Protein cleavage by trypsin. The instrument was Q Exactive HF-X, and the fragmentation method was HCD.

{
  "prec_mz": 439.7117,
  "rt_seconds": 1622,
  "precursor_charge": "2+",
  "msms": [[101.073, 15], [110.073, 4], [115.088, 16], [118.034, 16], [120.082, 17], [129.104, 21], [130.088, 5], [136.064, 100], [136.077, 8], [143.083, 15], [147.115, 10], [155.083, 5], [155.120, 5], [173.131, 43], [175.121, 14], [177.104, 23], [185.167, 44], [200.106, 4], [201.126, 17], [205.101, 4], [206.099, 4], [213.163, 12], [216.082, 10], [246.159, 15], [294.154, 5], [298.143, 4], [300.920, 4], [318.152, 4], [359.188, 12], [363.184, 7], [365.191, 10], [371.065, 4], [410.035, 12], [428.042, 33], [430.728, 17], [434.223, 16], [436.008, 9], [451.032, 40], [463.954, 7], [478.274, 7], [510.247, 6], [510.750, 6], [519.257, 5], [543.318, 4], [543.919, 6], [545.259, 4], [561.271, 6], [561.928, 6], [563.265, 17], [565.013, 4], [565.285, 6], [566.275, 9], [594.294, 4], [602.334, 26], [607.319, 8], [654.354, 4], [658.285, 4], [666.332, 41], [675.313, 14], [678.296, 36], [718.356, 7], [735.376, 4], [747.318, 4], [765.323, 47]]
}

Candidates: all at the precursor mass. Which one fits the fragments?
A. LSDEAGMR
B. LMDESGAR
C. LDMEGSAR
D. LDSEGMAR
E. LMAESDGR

A
Matching the b and y ions to the spectrum gives 7 for A, 4 for B, 4 for C, 5 for D and 2 for E.

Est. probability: 0.99
Ions assigned: a2 at 173.131, y1 at 175.121, b2 at 201.126, b3-H2O at 298.143, y3 at 363.184, y4 at 434.223, y5-H2O at 545.259, y5 at 563.265, y6 at 678.296, y7-H2O at 747.318, y7 at 765.323
Apparently also in the isolation window: AAQELAM(ox)K (2+), giving b2 at 143.083, y1 at 147.115, y2 at 294.154, y3 at 365.191, y4 at 478.274, y5 at 607.319, y6 at 735.376